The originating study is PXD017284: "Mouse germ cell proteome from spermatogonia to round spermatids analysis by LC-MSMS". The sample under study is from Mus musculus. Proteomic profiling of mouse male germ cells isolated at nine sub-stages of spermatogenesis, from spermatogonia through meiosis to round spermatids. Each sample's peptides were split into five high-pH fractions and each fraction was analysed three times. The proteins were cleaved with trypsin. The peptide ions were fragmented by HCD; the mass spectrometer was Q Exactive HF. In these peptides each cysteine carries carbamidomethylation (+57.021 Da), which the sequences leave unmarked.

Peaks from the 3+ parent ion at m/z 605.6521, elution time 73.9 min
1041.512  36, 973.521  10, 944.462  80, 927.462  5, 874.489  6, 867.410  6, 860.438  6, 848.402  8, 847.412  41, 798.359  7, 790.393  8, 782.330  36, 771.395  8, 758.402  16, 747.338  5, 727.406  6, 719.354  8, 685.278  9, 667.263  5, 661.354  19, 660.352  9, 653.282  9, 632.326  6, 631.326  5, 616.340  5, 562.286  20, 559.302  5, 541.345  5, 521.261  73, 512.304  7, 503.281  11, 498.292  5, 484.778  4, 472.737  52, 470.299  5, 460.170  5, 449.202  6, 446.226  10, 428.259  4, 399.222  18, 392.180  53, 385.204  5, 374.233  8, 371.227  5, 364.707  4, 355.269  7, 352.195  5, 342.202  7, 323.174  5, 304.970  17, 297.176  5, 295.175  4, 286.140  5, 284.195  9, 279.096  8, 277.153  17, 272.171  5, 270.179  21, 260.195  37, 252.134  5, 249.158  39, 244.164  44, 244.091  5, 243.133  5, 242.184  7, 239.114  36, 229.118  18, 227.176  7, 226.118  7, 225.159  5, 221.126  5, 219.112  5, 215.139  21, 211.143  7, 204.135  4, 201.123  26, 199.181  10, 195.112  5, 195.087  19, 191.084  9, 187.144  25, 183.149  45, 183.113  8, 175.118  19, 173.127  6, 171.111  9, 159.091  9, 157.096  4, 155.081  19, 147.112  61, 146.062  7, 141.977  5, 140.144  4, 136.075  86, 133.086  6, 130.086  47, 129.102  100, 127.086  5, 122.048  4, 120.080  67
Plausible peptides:
1. LYDILGVPPGASENELK | 0.98
PTMs: none | Explained intensity: 61% | Bond coverage: 11 of 16 | Protein: DnaJ homolog subfamily A member 2 (Dnaja2, Q9QYJ0) | Order not fixed by the main ion series: L1-Y2, I4-V7, N14-E15
Marked peaks: 147.11 (y_1), 260.20 (y_2), 503.28 (y_4), 632.33 (y_5), 719.35 (y_6), 790.39 (y_7), 847.41 (y_8), 944.46 (y_9), 472.74 (y_9^2+), 1041.51 (y_10), 521.26 (y_10^2+), 277.15 (b_2), 392.18 (b_3), 129.10 (y_1-H2O), 130.09 (y_1-NH3), 242.18 (y_2-H2O), 371.23 (y_3-H2O), 562.29 (y_11-NH3^2+), 249.16 (a_2), 127.09 (PG-CO internal), 155.08 (PG internal), 157.10 (GV internal), 171.11 (LG internal), 195.11 (PP internal), 199.18 (IL-CO internal), 201.12 (DI-CO internal), 215.14 (EL-CO internal), 226.12 (PGA internal), 227.18 (IL internal), 229.12 (DI internal), 243.13 (EL internal), 244.09 (EN internal), 252.13 (PPG internal), 270.18 (LGV internal), 279.10 (YD internal), 284.20 (ILG internal), 342.20 (DIL internal), 399.22 (DILG internal), 136.08 (imm. Y)